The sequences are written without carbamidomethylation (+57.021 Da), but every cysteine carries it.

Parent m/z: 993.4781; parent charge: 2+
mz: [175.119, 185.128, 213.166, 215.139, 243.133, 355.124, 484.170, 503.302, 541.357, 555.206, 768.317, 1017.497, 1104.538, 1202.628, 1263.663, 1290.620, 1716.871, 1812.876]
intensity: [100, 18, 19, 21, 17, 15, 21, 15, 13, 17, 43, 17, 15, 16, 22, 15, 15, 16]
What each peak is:
y1 +R: 175.119
y4 +ATR: 503.302
b3 +(-17.03)-QNE: 355.124
b4 +E: 484.170
b5 +A: 555.206
b7 +NV: 768.317
y9-NH3: 1017.497
AL internal: 185.128
LE-CO internal: 215.139
LE internal: 243.133
First choice: (-17.03)-QNEEANVALETATEATRR - 0.90
Theoretical neutral mass: 1984.9450 Da
Share of listed intensity explained: 68%
Source protein: Uncharacterized protein (NMQ05_11275, A0ACD4B225)
Position in protein: 195-212

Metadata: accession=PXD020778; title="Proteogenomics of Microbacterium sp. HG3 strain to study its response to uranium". Source organism: Microbacterium sp. Sample details: strain: HG3. The digesting enzyme was trypsin. The peptides were measured on Q Exactive HF.